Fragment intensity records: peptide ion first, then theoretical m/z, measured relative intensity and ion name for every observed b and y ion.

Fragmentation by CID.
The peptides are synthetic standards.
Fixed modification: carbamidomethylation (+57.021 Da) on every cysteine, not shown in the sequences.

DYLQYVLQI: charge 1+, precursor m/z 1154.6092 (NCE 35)
373.2445 | 1 y3; 392.1816 | 3 b3
472.3130 | 1 y4; 520.2402 | 3 b4
635.3763 | 5 y5; 683.3035 | 22 b5
763.4349 | 5 y6; 782.3719 | 87 b6
876.5189 | 3 y7; 895.4560 | 100 b7
1023.5146 | 70 b8; 1039.5823 | 1 y8

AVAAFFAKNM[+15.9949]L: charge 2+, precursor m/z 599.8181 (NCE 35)
171.1128 | 1 b2; 242.1499 | 7 b3
279.1373 | 2 y2; 313.1870 | 9 b4
370.1940 | 1 y6++; 393.1802 | 7 y3
403.7316 | 1 b8++; 443.7282 | 2 y7++
460.2554 | 20 b5; 460.7531 | 20 b9++
479.2468 | 1 y8++; 514.7653 | 10 y9++
521.2752 | 19 y4; 534.2708 | 100 b10++
564.2995 | 1 y10++; 592.3123 | 11 y5
607.3239 | 11 b6; 678.3610 | 17 b7
739.3807 | 38 y6; 806.4559 | 7 b8
886.4492 | 27 y7; 920.4988 | 12 b9
957.4863 | 8 y8; 1028.5233 | 9 y9
1067.5343 | 5 b10; 1127.5918 | 1 y10

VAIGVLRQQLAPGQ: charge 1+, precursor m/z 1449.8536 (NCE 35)
440.2867 | 3 b5; 485.2718 | 1 y5
553.3708 | 5 b6; 613.3304 | 1 y6
709.4719 | 29 b7; 741.3890 | 1 y7
837.5305 | 16 b8; 897.4901 | 8 y8
965.5891 | 23 b9; 1010.5742 | 7 y9
1078.6731 | 27 b10; 1109.6426 | 5 y10
1149.7102 | 74 b11; 1166.6641 | 14 y11
1246.7631 | 4 b12; 1279.7480 | 13 y12
1303.7844 | 100 b13; 1350.7852 | 4 y13

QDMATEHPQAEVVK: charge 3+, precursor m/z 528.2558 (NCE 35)
147.1128 | 1 y1; 173.1284 | 1 y3++
244.0928 | 5 b2; 246.1812 | 2 y2
273.1683 | 1 y5++; 337.1976 | 1 y6++
345.2496 | 4 y3; 375.1333 | 3 b3
385.7240 | 51 y7++; 407.1634 | 1 b7++
446.1704 | 1 b4; 454.2534 | 15 y8++
455.6898 | 2 b8++; 474.2922 | 5 y4
518.7747 | 49 y9++; 519.7191 | 30 b9++
545.3293 | 3 y5; 555.2377 | 2 b10++
569.2986 | 100 y10++; 604.8171 | 71 y11++
619.7590 | 2 b11++; 669.2932 | 4 b12++
670.3373 | 56 y12++; 673.3879 | 1 y6
676.2607 | 8 b6; 718.8274 | 4 b13++
727.8508 | 11 y13++; 770.4407 | 16 y7
813.3196 | 2 b7; 907.4996 | 1 y8
910.3723 | 1 b8; 1038.4309 | 1 b9